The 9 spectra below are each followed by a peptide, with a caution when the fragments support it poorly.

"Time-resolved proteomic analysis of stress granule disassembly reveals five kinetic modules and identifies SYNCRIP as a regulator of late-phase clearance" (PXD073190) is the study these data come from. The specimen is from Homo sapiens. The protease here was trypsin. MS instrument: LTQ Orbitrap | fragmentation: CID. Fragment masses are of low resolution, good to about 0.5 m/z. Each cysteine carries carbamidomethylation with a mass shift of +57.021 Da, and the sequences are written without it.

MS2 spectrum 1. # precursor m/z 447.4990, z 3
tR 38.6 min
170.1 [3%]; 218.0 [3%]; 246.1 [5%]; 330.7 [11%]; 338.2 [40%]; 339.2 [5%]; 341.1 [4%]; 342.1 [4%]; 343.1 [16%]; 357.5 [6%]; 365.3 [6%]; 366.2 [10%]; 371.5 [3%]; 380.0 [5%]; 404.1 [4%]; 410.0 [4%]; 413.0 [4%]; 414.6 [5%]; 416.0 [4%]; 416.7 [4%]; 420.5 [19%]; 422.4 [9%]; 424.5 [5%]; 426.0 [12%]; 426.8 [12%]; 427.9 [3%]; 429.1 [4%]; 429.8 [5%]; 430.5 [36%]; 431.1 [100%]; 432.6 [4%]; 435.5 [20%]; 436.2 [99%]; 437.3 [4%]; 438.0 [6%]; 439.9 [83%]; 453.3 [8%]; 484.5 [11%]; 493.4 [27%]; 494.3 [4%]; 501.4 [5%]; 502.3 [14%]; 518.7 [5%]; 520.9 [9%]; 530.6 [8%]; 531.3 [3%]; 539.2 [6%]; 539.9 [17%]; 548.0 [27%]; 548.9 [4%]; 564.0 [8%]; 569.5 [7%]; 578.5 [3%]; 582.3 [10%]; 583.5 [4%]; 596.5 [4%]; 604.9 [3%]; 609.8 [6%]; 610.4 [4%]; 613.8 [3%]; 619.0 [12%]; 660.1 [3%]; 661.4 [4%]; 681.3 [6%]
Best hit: NMQDM[Oxidation]VEDYR + an aluminium ion in place of three protons (+23.958 Da) (site open)
Assignment confidence: high, 90%
From protein: Keratin, type II cytoskeletal 1 (KRT1, P04264)
Taxon: Homo sapiens
Matched peaks:
- 338.2: y2
- 453.3: y3
- 582.3: y4
- 681.3: y5
- 484.5: y7(2+)
- 548.0: y8(2+)
- 246.1: b2
- 660.1: b5
- 330.7: b5(2+)
- 502.3: b8(2+)
- 493.4: b8-H2O(2+)

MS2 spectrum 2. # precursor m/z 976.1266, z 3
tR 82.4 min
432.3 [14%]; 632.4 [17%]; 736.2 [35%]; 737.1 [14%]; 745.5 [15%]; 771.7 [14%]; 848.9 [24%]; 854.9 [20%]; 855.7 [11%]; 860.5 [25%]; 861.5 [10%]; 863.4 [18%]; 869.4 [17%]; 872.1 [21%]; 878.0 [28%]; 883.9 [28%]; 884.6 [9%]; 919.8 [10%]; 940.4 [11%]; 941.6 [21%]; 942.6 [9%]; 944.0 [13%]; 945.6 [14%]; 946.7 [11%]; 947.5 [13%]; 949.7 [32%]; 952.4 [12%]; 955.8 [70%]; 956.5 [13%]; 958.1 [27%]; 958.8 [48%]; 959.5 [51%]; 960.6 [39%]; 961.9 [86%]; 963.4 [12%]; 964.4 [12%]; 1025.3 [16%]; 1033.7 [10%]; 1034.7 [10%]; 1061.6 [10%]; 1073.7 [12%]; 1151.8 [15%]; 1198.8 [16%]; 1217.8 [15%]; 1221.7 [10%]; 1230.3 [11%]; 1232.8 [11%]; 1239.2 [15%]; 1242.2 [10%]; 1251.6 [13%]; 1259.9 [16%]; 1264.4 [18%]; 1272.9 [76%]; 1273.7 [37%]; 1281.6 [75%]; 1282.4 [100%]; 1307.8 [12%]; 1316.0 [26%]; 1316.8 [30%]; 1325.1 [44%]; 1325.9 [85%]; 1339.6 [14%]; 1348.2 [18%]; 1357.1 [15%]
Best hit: NYSPYYNTIDDLKDQIVDLTVGNNK with an aluminium ion in place of three protons (+23.958 Da); the site is not settled
Assignment confidence: high, 90%
From protein: Keratin, type I cytoskeletal 9 (KRT9, P35527)
Taxon: Homo sapiens
Matched peaks:
- 432.3: y4
- 632.4: y6
- 745.5: y7
- 860.5: y8
- 959.5: y9
- 1151.8: y20(2+)
- 1281.6: y22(2+)
- 1325.1: y23(2+)
- 1198.8: b20(2+)
- 941.6: y9-H2O
- 854.9: b14-H2O(2+) or y22(3+)
- 861.5: y8 M+1
- 942.6: y9-H2O M+1
- 960.6: y9 M+1

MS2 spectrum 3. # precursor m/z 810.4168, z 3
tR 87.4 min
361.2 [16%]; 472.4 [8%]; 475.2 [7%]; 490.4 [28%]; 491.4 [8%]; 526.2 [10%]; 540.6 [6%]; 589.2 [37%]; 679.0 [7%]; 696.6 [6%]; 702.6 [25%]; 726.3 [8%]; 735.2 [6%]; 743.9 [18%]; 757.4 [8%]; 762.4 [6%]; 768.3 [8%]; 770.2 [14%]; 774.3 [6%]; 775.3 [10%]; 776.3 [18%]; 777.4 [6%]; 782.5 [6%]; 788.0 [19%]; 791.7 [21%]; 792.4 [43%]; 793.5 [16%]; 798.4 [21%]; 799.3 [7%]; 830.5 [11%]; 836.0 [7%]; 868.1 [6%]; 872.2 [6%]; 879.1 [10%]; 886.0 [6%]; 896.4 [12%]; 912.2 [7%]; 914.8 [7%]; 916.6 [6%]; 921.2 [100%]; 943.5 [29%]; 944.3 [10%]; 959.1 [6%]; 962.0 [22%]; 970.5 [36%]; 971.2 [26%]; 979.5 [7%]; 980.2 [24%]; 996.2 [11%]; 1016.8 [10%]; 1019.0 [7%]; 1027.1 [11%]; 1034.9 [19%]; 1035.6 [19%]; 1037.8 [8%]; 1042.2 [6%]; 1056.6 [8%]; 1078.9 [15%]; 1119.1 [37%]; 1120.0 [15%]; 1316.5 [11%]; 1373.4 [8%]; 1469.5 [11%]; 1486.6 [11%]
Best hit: unknown

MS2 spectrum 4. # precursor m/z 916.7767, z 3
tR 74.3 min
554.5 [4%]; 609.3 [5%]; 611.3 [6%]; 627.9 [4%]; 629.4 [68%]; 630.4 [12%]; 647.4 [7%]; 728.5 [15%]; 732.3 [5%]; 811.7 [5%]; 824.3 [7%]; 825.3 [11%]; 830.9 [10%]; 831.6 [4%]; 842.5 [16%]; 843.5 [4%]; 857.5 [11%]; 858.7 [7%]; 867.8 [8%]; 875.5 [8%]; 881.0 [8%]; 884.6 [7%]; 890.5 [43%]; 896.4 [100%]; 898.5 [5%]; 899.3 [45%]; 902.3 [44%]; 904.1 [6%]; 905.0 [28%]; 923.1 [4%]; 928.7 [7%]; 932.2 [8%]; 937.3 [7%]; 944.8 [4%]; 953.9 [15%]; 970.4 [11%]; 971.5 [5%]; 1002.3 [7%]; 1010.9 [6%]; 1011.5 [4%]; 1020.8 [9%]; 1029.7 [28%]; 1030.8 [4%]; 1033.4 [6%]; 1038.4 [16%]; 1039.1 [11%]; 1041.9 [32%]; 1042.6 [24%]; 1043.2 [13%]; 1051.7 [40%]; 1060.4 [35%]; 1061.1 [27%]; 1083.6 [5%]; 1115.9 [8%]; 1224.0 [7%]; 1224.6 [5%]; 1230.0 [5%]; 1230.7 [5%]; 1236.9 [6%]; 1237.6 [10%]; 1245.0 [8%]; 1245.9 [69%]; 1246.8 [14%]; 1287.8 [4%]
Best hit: EKPYFPIPEEYTFIQNVPLEDR with an aluminium ion in place of three protons (+23.958 Da); the site is not settled
Assignment confidence: high, 90%
From protein: Heterogeneous nuclear ribonucleoprotein U (HNRNPU, Q00839)
Taxon: Homo sapiens
Matched peaks:
- 629.4: y5
- 728.5: y6
- 842.5: y7
- 970.4: y8
- 1083.6: y9
- 1230.7: y10
- 1042.6: y17(2+)
- 1245.9: y20(2+)
- 875.5: b7
- 953.9: b15(2+)
- 1060.4: b17(2+)
- 1287.8: b21(2+)
- 611.3: y5-H2O
- 647.4: b5-H2O
- 857.5: b7-H2O
- 1051.7: b17-H2O(2+)
- 630.4: y5 M+1
- 843.5: y7 M+1
- 858.7: b7-H2O M+1
- 971.5: y8 M+1

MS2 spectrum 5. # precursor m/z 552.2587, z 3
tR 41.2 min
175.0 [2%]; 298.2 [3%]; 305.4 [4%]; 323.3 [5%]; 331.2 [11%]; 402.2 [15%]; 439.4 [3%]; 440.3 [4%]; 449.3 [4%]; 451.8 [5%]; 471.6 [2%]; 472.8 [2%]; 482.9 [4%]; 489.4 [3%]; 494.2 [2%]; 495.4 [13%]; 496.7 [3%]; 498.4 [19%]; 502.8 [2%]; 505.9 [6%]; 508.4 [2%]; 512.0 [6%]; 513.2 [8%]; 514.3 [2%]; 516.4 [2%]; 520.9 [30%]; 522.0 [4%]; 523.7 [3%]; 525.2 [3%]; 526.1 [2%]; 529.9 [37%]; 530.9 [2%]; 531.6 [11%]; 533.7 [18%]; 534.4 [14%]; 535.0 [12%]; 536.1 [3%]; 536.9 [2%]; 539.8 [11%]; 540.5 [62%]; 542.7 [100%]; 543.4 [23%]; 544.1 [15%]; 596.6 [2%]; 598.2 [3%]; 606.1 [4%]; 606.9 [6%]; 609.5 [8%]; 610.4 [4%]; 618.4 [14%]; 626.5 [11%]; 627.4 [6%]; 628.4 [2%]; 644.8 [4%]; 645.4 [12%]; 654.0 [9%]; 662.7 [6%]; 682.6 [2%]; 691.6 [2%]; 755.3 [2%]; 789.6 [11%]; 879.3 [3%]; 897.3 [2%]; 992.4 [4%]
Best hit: ELTVSNNDINEAGVR, carrying an aluminium ion in place of three protons (+23.958 Da) at an undetermined site
Assignment confidence: high, 90%
From protein: Ribonuclease inhibitor (RNH1, P13489)
Taxon: Homo sapiens
Matched peaks:
- 175.0: y1
- 331.2: y3
- 402.2: y4
- 645.4: y6
- 606.9: y11(2+)
- 529.9: b5
- 992.4: b9-H2O
- 618.4: b11-H2O(2+)
- 654.0: b12-H2O(2+)
- 513.2: y5-H2O or b5-NH3
- 530.9: b5 M+1

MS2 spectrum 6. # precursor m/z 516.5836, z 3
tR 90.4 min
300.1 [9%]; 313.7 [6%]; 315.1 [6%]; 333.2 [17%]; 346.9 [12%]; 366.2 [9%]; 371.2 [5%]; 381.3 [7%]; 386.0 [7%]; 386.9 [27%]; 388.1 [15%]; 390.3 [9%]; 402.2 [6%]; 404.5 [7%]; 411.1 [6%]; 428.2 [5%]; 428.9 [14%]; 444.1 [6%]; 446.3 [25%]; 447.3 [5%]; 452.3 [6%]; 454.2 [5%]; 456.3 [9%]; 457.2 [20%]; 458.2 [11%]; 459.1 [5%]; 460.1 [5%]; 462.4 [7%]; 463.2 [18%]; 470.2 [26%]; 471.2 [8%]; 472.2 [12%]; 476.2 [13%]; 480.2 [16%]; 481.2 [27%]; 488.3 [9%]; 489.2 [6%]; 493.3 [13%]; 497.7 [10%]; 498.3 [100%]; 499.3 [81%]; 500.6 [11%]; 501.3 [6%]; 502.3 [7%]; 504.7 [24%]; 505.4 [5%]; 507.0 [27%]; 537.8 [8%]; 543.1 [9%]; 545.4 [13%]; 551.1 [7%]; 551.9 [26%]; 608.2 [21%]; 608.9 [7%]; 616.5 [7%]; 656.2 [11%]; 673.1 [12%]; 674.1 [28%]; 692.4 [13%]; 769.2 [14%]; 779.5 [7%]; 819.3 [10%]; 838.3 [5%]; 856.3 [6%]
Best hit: SNLMDAISFVLGEK, carrying an aluminium ion in place of three protons (+23.958 Da) at an undetermined site
Assignment confidence: high, 90%
From protein: Structural maintenance of chromosomes protein 1A (SMC1A, Q14683)
Taxon: Homo sapiens
Matched peaks:
- 333.2: y3
- 446.3: y4
- 545.4: y5
- 692.4: y6
- 346.9: y6(2+)
- 779.5: y7
- 390.3: y7(2+)
- 674.1: y12(2+)
- 656.2: b6
- 428.9: b8(2+)
- 502.3: b9(2+)
- 493.3: b9-H2O(2+)
- 551.9: y10(2+) or b10(2+)
- 608.2: b11(2+) or y11-H2O(2+)
- 447.3: y4 M+1

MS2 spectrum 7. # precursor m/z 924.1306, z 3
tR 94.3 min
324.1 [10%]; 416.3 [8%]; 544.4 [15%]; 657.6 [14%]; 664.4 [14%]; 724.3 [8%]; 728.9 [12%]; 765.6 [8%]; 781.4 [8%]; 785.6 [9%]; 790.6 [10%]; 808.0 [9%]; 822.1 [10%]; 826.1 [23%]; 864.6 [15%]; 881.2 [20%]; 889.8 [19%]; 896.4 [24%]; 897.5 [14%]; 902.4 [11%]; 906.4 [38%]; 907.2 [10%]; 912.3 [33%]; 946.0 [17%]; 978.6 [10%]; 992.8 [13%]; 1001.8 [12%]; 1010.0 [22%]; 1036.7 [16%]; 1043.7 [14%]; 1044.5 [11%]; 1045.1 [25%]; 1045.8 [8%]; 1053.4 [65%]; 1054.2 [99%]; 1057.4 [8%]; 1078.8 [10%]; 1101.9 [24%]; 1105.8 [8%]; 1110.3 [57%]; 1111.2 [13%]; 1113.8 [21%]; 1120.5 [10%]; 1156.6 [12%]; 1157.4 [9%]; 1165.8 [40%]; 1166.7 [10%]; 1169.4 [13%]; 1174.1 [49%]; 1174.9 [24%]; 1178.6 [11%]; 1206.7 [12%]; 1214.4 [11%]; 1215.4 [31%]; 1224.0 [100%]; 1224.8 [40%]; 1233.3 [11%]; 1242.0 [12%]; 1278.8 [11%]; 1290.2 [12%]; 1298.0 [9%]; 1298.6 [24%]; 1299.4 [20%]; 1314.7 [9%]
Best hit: not identified

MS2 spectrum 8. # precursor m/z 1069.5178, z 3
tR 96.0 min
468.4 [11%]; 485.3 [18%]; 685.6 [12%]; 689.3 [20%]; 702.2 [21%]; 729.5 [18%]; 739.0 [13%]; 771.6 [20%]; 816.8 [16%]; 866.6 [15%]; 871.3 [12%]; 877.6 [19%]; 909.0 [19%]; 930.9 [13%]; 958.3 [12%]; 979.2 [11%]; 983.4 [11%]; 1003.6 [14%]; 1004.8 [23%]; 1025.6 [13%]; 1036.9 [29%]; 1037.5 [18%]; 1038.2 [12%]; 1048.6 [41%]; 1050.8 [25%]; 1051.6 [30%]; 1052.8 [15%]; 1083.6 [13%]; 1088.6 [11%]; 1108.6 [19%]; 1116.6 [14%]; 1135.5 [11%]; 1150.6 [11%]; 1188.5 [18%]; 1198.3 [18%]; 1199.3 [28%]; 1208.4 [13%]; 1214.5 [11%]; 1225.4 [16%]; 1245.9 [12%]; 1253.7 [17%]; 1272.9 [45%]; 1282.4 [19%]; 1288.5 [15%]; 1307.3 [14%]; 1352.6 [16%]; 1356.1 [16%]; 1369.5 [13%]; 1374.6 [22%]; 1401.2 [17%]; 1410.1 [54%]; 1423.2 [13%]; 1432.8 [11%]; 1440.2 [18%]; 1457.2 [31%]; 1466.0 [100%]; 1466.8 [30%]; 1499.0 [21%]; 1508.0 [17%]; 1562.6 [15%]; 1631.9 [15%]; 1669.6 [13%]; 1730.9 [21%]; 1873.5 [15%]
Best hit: GLSISGEGGAFEQQAAGAVLDLMGDEAQ[Deamidated]NLTR
Assignment confidence: very low, 10%
Also possible: GLSISGEGGAFEQQ[Deamidated]AAGAVLDLMGDEAQNLTR - very low, 10%; GLSISGEGGAFEQQAAGAVLDLMGDEAQN[Deamidated]LTR - very low, 10%; GLSISGEGGAFEQ[Deamidated]QAAGAVLDLMGDEAQNLTR - very low, 5%
Positional isomers that this scan does not fully resolve.
Matched peaks (first sequence):
- 1135.5: y10
- 739.0: y13(2+)
- 1051.6: y20(2+)
- 1225.4: y23(2+)
- 1253.7: y24(2+)
- 1282.4: y25(2+)
- 1432.8: b15
- 1631.9: b18
- 816.8: b18(2+)
- 1730.9: b19
- 1036.9: b22(2+)
- 1188.5: b25(2+)
- 1288.5: b27(2+)
- 1352.6: b28(2+)
- 1410.1: b29(2+)
- 1466.0: b30(2+)
- 485.3: y4-H2O
- 1457.2: b30-H2O(2+)
- 1508.0: b31-H2O(2+)

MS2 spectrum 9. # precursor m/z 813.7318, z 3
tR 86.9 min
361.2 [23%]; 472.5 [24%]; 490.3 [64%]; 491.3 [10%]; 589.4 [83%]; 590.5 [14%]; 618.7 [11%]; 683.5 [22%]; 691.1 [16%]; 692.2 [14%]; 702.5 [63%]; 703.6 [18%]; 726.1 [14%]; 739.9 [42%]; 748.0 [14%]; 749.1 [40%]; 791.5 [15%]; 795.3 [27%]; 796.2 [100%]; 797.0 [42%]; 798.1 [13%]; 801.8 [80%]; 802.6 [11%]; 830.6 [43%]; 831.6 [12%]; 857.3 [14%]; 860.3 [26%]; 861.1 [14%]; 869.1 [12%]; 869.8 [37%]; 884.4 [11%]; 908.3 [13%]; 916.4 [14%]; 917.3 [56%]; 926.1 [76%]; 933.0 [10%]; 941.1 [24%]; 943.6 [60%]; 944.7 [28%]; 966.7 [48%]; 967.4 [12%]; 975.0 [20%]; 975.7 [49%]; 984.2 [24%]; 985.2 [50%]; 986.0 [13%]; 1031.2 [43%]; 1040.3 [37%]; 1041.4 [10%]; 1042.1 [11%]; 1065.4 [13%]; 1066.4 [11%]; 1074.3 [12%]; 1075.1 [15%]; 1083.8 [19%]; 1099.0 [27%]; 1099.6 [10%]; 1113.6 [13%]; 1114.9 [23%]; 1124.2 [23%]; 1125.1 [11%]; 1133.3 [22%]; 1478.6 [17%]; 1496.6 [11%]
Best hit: ELDLSNNCLGDAGILQLVESVR, carrying an aluminium ion in place of three protons (+23.958 Da) at an undetermined site
Assignment confidence: high, 90%
From protein: Ribonuclease inhibitor (RNH1, P13489)
Taxon: Homo sapiens
Matched peaks:
- 361.2: y3
- 490.3: y4
- 589.4: y5
- 702.5: y6
- 830.6: y7
- 943.6: y8
- 472.5: y8(2+)
- 1113.6: y10
- 691.1: y13(2+)
- 884.4: y16(2+)
- 985.2: y18(2+)
- 1099.0: y20(2+)
- 1496.6: b14
- 749.1: b14(2+)
- 869.8: b16(2+)
- 926.1: b17(2+)
- 975.7: b18(2+)
- 1040.3: b19(2+)
- 1083.8: b20(2+)
- 1133.3: b21(2+)
- 683.5: b13-H2O(2+)
- 1478.6: b14-H2O
- 739.9: b14-H2O(2+)
- 966.7: b18-H2O(2+)
- 1031.2: b19-H2O(2+)
- 1124.2: b21-H2O(2+)
- 491.3: y4 M+1
- 590.5: y5 M+1
- 703.6: y6 M+1
- 831.6: y7 M+1
- 944.7: y8 M+1